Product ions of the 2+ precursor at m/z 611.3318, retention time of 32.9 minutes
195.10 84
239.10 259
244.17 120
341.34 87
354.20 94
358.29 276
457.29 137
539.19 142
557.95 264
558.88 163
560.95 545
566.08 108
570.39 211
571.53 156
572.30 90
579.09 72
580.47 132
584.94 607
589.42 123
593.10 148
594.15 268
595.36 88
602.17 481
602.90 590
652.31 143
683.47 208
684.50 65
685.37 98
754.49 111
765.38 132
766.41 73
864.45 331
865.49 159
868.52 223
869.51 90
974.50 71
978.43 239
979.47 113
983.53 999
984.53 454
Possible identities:
1) THDNALLVNPK	confident
Chemical formula: C53H88N16O17
Calculated monoisotopic mass: 1220.6513 Da
Share of listed intensity explained: 64%
Bonds covered: 9 of 10
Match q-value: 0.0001
Neutral mass: 1220.649 Da
Order not shown by the fragments: P10-K11
Peak labels:
244.17: y2
358.29: y3
457.29: y4
570.39: y5
683.47: y6
754.49: y7
868.52: y8
983.53: y9
560.95: y10 2+
239.10: b2
354.20: b3
539.19: b5
652.31: b6
765.38: b7
864.45: b8
978.43: b9
602.17: parent-H2O 2+
684.50: y6 13C
766.41: b7 13C
865.49: b8 13C
869.51: y8 13C
979.47: b9 13C
984.53: y9 13C

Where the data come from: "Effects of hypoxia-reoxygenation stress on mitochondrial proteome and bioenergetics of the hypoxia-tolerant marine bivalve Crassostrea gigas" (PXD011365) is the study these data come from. The sample was obtained from Magallana gigas. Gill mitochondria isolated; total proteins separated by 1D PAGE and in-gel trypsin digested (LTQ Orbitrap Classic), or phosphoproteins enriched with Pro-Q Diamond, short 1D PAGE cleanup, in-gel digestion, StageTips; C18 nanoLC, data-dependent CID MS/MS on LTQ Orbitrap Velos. Recorded for this sample: material: gill mitochondria; extract: phosphoprotein-enriched mitochondrial proteins. The peptides result from digestion with trypsin. The experiment used CID for fragmentation. Fragment masses are of low resolution, good to about 0.5 m/z.